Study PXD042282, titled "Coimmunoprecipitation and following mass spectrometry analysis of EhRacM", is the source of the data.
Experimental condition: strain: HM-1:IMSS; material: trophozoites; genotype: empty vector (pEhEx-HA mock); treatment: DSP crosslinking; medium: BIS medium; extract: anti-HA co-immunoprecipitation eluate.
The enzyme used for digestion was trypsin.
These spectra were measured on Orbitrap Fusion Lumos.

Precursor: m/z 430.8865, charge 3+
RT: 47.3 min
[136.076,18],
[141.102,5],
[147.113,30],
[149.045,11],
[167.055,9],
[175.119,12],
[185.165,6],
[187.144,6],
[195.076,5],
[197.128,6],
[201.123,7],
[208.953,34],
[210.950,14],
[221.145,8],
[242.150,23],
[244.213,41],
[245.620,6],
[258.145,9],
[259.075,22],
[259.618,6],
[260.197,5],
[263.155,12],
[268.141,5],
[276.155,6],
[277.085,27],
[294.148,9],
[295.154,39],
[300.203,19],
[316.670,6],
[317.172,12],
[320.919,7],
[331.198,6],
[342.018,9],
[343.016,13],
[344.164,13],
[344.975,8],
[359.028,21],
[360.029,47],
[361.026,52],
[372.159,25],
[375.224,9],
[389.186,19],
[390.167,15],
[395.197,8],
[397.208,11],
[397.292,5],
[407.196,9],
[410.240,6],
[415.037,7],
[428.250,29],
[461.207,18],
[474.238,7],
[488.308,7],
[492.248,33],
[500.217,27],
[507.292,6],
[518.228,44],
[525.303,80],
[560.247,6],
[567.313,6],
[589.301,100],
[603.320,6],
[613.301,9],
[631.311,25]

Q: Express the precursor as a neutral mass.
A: Taking the proton mass 1.00728 off the m/z and then multiplying by 3 gives 1289.638 Da.

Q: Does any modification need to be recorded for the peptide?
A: Yes, the peptide bears oxidation on M2 and oxidation on M10.

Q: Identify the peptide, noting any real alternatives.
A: EM[+15.9949]IQLAPPTM[+15.9949]K
Match probability: 99%

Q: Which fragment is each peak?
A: {"y1": 147.113, "b2-H2O": 259.075, "y5-CH4SO^2": 263.155, "b2": 277.085, "y2": 294.148, "y5^2": 295.154, "y3-CH4SO": 331.198, "b3-H2O": 372.159, "internal-M[+15.9949]IQ": 389.186, "b3": 390.167, "y3": 395.197, "internal-QLAP": 410.240, "y4-CH4SO": 428.250, "y4-H2O": 474.238, "y4": 492.248, "b4-H2O": 500.217, "b4": 518.228, "y5-CH4SO": 525.303, "b5-CH4SO": 567.313, "y5": 589.301, "a5": 603.320, "b5-H2O": 613.301, "b5": 631.311}

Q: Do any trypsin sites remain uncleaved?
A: Zero.

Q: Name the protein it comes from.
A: Actin (EHI_107290, P11426), residues 317 to 327; it is shared, with other genes numbering 1.

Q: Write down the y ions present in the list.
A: y1, y2, y3, y4 and y5.